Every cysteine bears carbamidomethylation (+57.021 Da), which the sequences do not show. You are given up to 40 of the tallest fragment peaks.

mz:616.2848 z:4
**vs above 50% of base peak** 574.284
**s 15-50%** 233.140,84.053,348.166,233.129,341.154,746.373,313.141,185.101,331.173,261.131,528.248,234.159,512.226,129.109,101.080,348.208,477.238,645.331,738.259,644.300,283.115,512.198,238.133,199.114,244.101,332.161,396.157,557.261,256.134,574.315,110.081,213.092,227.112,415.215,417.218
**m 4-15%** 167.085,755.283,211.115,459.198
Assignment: ETNNANEAQPSPYATQTAPENSK, low, 60%
Ions assigned: y5+ (574.28); y7+ (746.37); y4+ (477.24); y6+ (645.33); internal PYA (332.16); y5-NH3+ (557.26); b7-H2O+ (755.28)

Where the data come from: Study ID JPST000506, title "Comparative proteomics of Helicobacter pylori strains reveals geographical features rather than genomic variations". Sample details: organism: Helicobacter pylori. Proteolysis was carried out with trypsin.